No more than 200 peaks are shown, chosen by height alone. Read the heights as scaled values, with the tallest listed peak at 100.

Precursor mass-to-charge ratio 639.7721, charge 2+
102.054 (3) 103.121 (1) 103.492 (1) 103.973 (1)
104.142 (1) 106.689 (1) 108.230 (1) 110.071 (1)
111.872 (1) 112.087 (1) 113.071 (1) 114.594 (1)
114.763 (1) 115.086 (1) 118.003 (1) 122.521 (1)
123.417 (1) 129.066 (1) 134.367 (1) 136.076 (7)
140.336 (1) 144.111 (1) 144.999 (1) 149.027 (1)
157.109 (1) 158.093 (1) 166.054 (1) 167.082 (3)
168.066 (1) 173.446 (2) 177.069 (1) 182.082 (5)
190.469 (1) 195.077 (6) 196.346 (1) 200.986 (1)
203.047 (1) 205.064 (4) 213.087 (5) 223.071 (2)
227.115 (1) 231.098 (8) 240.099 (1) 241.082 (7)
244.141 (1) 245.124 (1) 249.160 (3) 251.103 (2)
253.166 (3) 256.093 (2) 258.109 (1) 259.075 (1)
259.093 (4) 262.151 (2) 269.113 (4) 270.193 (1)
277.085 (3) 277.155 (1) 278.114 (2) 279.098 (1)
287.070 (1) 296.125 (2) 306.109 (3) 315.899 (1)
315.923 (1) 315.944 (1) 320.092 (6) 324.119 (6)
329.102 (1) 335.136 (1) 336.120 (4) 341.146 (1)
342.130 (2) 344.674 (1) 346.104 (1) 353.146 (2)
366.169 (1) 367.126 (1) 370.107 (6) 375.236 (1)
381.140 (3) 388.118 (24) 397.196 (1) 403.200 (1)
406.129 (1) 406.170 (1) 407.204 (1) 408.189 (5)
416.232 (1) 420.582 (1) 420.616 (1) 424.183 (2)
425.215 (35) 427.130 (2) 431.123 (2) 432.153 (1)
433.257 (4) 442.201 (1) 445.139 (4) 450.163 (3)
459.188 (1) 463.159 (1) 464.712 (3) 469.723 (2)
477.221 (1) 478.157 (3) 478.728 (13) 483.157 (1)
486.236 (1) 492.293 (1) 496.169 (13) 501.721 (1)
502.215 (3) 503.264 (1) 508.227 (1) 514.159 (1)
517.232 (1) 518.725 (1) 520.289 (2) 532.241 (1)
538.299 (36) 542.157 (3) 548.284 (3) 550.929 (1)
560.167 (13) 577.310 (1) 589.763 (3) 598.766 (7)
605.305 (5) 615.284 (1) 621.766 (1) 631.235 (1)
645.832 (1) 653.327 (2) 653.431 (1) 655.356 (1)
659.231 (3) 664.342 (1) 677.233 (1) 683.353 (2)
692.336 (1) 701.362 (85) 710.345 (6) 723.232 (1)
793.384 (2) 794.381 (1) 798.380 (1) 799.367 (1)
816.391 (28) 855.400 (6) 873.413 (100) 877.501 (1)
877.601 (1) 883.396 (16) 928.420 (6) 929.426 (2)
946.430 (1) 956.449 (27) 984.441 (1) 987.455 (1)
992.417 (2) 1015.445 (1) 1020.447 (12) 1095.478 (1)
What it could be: {"EEM[Oxidation]GDYIRSY": "high, 99%"}
Modified residues: oxidation on M3; Share of listed intensity explained: 70%; Bond coverage: 8 of 9; Source protein: Coiled-coil domain-containing protein 93 (CCDC93, Q567U6); Organism: Homo sapiens; Order taken from the database: none
Annotated peaks:
102.054,a(1)
112.087,immonium R-NH3
136.076,immonium Y
177.069,internal-M[Oxidation]G-CO
182.082,y(1)
205.064,internal-M[Oxidation]G
231.098,a(2)
241.082,b(2)-H2O
244.141,internal-RS
249.160,internal-YI-CO
251.103,y(2)-H2O
259.075,internal-EM[Oxidation]-H2O
259.093,b(2)
269.113,y(2)
270.193,internal-IR
277.085,internal-EM[Oxidation]
277.155,internal-YI
279.098,internal-DY
320.092,internal-M[Oxidation]GD
336.120,internal-GDY
342.130,b(3)-CH4SO
388.118,b(3)-H2O
406.129,b(3)
407.204,y(3)-H2O
408.189,y(3)-NH3
425.215,y(3)
433.257,internal-YIR
445.139,b(4)-H2O
483.157,internal-M[Oxidation]GDY
501.721,y(8)-H2O 2+
502.215,y(8)-NH3 2+
520.289,y(4)-H2O
538.299,y(4)
548.284,internal-DYIR
560.167,b(5)-H2O
683.353,y(5)-H2O
701.362,y(5)
723.232,b(6)-H2O
798.380,y(6)-H2O
799.367,y(6)-NH3
816.391,y(6)
855.400,y(7)-H2O
873.413,y(7)
946.430,b(8)-CH4SO
956.449,y(8)-CH4SO
992.417,b(8)-H2O
1020.447,y(8)

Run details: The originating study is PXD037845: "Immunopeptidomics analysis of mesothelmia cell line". Sample organism: Homo sapiens. Take into account that no protease digestion was applied to these peptides. Spectra from Orbitrap Fusion.